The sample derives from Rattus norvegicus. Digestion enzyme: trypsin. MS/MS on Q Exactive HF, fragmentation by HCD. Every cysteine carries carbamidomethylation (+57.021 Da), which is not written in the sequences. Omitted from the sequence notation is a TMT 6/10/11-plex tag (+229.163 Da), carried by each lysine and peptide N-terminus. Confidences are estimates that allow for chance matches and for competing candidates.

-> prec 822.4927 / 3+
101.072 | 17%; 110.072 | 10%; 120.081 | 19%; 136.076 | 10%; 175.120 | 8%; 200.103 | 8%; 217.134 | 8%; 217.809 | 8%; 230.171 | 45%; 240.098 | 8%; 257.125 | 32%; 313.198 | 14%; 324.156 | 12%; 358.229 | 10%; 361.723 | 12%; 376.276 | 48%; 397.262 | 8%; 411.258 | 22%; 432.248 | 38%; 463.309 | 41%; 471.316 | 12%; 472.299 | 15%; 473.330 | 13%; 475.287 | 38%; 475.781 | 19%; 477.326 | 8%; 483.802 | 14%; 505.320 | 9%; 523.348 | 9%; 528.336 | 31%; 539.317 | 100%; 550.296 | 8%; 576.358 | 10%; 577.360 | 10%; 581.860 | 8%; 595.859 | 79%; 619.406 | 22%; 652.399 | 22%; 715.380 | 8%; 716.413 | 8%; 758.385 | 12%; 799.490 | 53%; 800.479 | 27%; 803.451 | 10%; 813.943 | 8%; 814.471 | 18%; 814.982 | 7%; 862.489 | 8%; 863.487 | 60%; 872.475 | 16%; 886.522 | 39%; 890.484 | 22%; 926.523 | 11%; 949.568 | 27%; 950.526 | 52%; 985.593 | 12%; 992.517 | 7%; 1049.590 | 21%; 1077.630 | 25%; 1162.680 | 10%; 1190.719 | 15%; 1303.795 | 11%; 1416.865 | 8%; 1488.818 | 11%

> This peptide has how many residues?
19 residues.

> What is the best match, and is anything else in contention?
1. QLGPPVQQIILVSPM[Oxidation]GVSK - 99%

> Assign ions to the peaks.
{"y6": 863.49, "y6-CH4SO": 799.49, "y7": 950.53, "y1": 376.28, "intact tag": 230.17, "y2": 463.31, "y7-CH4SO": 886.52, "y6++": 432.25, "b3": 528.34, "b7": 949.57, "b8": 1077.63, "y4": 619.41, "y8": 1049.59, "y13-NH3++": 814.47, "immonium Q": 101.07, "b9": 1190.72, "b2": 471.32, "y8-CH4SO": 985.59, "b10": 1303.80, "b1": 358.23, "y9": 1162.68, "internal PPVQQ": 550.30}

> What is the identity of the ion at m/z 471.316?
For m/z 471.316, the assignment is b2: the first 2 residues (QL), charge 1+.

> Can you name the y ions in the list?
y1, y2, y4, y6, y7, y8 and y9.

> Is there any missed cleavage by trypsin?
Zero missed sites.